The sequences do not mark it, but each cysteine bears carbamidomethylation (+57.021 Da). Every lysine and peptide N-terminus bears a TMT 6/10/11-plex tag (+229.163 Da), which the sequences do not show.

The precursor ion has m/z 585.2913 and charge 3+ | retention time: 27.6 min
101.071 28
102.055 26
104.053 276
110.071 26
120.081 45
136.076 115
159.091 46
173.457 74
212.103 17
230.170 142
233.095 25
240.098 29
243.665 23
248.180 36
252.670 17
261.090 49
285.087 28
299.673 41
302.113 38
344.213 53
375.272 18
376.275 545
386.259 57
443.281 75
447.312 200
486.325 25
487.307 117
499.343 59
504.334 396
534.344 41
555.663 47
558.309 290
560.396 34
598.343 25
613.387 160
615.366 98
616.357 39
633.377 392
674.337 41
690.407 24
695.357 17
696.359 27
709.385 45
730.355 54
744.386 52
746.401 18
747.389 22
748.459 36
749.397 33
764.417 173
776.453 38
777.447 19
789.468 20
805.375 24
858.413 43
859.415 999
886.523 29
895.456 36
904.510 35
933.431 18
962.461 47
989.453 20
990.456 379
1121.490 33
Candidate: NVDWDMMEQK
Confidence: 99%
Calculated monoisotopic mass: 1752.8581 Da; Mass error: -3.4 ppm; Share of listed intensity explained: 73%; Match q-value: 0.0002; From protein: Protein kinase C iota type (PRKCI, P41743); Order not fixed by the main ion series: none
Assignments: 101.071 is imm Q | 102.055 is imm E | 104.053 is imm M | 159.091 is imm W | 230.170 is whole tag | 233.095 is internal ME-CO | 252.670 is y2++ | 261.090 is internal ME | 302.113 is internal DW | 344.213 is b1 | 376.275 is y1 | 443.281 is b2 | 486.325 is y2-H2O | 487.307 is y2-NH3 | 504.334 is y2 | 558.309 is b3 | 615.366 is y3-H2O | 633.377 is y3 | 744.386 is b4 | 746.401 is y4-H2O | 747.389 is y4-NH3 | 764.417 is y4 | 859.415 is b5 | 895.456 is y5 | 962.461 is a6 | 990.456 is b6 | 1121.490 is b7

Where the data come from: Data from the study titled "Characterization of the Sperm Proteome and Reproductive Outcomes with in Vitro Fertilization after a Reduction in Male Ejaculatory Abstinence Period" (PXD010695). The sample originates from Homo sapiens. Experimental condition: material: sperm from semen; clinical group: normal. Enzymatic digestion was performed using trypsin. Note that the data were acquired on Orbitrap Fusion with HCD fragmentation.